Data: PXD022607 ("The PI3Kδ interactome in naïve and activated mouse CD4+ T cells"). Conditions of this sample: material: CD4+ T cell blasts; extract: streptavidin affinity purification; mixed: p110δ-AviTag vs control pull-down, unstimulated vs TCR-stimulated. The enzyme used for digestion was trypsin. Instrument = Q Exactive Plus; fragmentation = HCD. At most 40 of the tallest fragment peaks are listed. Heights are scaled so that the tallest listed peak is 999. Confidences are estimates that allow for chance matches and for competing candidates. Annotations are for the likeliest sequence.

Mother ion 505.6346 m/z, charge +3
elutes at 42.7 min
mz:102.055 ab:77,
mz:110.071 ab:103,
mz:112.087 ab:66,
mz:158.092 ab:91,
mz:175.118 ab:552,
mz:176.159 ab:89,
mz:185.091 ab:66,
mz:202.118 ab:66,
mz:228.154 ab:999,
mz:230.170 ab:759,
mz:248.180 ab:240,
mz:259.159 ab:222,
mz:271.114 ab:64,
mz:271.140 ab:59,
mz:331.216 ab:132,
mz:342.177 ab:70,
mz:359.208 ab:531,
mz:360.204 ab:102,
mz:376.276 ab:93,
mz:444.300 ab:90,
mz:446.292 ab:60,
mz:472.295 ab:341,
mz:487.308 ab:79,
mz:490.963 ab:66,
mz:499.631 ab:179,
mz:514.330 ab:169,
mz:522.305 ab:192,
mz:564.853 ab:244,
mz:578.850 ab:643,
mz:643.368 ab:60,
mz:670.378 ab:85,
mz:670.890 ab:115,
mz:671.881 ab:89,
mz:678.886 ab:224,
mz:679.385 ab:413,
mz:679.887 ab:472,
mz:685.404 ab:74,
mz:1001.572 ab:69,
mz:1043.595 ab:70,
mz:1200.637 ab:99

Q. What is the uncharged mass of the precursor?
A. 1513.882 Da, found by subtracting 1.00728 from the m/z and multiplying the difference by 3.

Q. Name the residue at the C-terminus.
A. Arginine, R.

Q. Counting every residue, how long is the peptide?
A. 9 amino acid residues.

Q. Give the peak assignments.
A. 175.118 y1 +R, 1043.595 y7, 522.305 y7^2+, 359.208 b1 +[TMT6plex]-E, 472.295 b2 +L, 514.330 b5^2+ +PTK[TMT6plex], 578.850 b6^2+ +E, 670.890 b8^2+ +PS, 158.092 y1-NH3, 342.177 y3-NH3, 331.216 a1, 444.300 a2, 499.631 parent-H2O^3+, 685.404 PTK[TMT6plex]E internal, 102.055 imm. E, 112.087 imm. R-NH3, 230.170 intact tag

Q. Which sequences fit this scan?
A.
1. [TMT6plex]-ELPTK[TMT6plex]EPSR 0.98

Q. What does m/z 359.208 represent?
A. What appears at m/z 359.208 is b1, namely the first residue (E), charge 1+.

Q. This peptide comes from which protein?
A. Ataxin-2-like protein (Atxn2l, Q7TQH0), residues 511 to 519.

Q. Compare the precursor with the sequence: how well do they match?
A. Calc. m/z 505.6363, error -3.3 ppm.